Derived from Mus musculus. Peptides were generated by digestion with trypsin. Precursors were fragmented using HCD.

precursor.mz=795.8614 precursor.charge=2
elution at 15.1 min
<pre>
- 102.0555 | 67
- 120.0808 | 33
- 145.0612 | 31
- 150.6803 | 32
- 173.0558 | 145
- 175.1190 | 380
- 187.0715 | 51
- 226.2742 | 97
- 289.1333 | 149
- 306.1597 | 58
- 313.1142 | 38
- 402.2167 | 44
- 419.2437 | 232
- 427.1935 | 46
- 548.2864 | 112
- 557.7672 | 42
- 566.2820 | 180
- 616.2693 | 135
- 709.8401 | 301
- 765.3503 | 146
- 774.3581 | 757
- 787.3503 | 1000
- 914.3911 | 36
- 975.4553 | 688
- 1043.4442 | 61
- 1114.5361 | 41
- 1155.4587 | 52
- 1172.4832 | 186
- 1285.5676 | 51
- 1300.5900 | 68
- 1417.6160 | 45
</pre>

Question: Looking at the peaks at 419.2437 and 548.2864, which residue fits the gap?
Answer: The match is glutamate (E): gap 129.0427, residue mass 129.0426.

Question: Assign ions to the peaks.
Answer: immonium E at 102.0555, a1 at 145.0612, b1 at 173.0558, y1 at 175.1190, int. GE at 187.0715, y2-NH3 at 289.1333, y2 at 306.1597, b3-H2O at 313.1142, y3-NH3 at 402.2167, y3 at 419.2437, y4 at 548.2864, y9-NH3^2 at 557.7672, y9^2 at 566.2820, b5 at 616.2693, y12^2 at 709.8401, parent-NH3^2 at 787.3503, b8 at 914.3911, y8 at 975.4553, b9 at 1043.4442, y9-NH3 at 1114.5361, b10-NH3 at 1155.4587, b10 at 1172.4832, b11 at 1285.5676, y11-NH3 at 1300.5900

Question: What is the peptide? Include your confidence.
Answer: (+43.01)-ETGERPSNEEIMR
Confidence: strong
Also possible: none

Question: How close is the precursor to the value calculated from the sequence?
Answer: Against the calculated m/z of 795.8625, the error is -1.3 ppm.

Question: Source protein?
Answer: Mitochondrial proton/calcium exchanger protein (Letm1, Q9Z2I0), residues 294 to 306.

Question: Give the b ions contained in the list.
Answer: b1, b5, b8, b9, b10 and b11.

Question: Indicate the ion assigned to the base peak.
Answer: The peak at m/z 787.3503 belongs to parent-NH3^2, i.e. the whole peptide after loss of ammonia.